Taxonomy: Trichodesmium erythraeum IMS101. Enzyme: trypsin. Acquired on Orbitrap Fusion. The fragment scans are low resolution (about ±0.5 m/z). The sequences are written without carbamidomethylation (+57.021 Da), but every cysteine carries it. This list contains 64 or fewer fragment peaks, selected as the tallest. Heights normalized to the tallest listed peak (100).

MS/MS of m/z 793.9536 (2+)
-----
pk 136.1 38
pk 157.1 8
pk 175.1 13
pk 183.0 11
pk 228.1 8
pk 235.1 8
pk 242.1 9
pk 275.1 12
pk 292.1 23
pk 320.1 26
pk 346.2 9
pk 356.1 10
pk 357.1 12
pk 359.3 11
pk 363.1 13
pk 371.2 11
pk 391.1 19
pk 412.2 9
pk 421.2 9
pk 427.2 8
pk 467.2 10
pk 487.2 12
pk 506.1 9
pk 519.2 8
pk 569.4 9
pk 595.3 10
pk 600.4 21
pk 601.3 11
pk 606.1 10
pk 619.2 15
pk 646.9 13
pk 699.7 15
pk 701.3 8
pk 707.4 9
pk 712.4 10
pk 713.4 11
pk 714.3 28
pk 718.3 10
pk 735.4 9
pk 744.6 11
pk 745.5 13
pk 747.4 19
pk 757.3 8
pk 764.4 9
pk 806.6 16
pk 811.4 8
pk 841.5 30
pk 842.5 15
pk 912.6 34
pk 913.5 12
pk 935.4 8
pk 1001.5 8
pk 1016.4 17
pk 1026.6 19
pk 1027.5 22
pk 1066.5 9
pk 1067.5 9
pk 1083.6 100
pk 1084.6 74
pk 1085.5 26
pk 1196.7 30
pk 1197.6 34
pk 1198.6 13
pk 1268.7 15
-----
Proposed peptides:
* VGYAIGNAQLIQALR (0.99)
Mods: none; Molecular formula: C71H119N21O20; Stretches of unproven order: G2-Y3, A13-L14
Matched peaks:
m/z 1083.6: y10
m/z 1084.6: y10 isotope
m/z 136.1: imm Y
m/z 912.6: y8
m/z 841.5: y7
m/z 1196.7: y11
m/z 320.1: b3
m/z 292.1: a3
m/z 600.4: y5
m/z 391.1: b4
m/z 1026.6: y9
m/z 842.5: y7 isotope
m/z 175.1: y1
m/z 363.1: a4
m/z 487.2: y4
m/z 913.5: y8 isotope
m/z 744.6: y14++
m/z 713.4: y6
m/z 359.3: y3
m/z 718.3: a8
m/z 1066.5: y10-NH3